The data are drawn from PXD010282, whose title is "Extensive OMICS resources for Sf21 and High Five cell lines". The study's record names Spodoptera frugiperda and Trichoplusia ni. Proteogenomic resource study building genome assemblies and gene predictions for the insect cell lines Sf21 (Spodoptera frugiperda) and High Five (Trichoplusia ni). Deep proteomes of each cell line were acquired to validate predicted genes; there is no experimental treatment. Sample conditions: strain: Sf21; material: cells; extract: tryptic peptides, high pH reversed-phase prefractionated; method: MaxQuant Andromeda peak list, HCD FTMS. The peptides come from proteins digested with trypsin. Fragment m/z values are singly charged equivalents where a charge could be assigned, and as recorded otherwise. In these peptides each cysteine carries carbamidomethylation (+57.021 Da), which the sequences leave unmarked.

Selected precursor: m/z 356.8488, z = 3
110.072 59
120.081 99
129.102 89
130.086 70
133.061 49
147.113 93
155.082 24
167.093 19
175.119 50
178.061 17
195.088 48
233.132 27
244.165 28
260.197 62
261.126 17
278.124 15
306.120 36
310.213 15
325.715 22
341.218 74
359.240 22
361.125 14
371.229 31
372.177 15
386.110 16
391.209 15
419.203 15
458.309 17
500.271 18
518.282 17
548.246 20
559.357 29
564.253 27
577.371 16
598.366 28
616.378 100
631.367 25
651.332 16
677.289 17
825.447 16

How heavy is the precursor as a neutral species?
Subtract 1.00728 from the m/z and multiply the result by 3: 1067.525 Da.

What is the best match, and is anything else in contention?
DQGHLEELK - high, 99%

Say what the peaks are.
- y1, 147.113
- y2, 260.197
- y4, 518.282
- y5, 631.367
- y7, 825.447
- y1-H2O, 129.102
- y1-NH3, 130.086
- y3-H2O, 371.229
- y4-H2O, 500.271
- int(LEE), 372.177
- immonium H, 110.072

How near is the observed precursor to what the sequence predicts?
That is an error of -0.2 ppm, since the calculated m/z is 356.8489.

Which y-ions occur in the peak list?
y1, y2, y4, y5 and y7.

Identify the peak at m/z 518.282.
The peak at m/z 518.282 belongs to y4, i.e. the last 4 residues (EELK), charge 1+.